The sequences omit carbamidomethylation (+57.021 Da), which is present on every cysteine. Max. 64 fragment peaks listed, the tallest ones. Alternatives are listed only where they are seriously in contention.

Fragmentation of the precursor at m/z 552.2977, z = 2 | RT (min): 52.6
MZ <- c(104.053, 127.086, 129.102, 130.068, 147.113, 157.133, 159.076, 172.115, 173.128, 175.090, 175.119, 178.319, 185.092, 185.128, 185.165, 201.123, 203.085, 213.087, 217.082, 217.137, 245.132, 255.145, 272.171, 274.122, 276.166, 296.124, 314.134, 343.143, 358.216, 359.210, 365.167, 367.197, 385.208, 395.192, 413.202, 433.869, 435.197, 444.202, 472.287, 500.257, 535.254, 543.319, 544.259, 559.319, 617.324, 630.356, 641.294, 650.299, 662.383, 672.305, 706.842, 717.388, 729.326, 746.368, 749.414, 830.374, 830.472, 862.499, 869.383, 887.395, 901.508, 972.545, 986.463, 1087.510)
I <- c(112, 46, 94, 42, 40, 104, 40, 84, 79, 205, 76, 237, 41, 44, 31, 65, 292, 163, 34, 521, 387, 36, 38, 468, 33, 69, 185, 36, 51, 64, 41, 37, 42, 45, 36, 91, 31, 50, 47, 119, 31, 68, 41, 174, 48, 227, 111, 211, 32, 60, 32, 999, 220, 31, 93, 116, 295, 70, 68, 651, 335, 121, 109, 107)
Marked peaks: 175.119: y1 +R, 272.171: y2 +P, 472.287: y4 +LS, 559.319: y5 +S, 630.356: y6 +A, 717.388: y7 +S, 830.472: y8 +I, 901.508: y9 +A, 972.545: y10 +A, 203.085: b2 +MA, 274.122: b3 +A, 255.145: y2-NH3, 175.090: a2, 157.133: int. AI-CO, 159.076: int. SA, 173.128: int. IS-CO, 185.092: int. SP, 185.128: int. AI, 201.123: int. IS, 385.208: int. SLSP, 104.053: imm. M
Hits:
1) MAAISASLSPR (near certain, 99%)
Formula: C46H82N14O15S
Calculated monoisotopic mass: 1102.5805 Da
Mass error: +0.3 ppm
Intensity explained: 45%
Bonds covered: 9 of 10
Precursor neutral mass: 1102.581 Da
Order not fixed by the main ion series: L8-S9

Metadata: Conditions of this sample: organism: Homo sapiens; method: Orbitrap Fusion Lumos, trypsin digest, EThcD. Proteins were digested with trypsin. Fragmentation by HCD.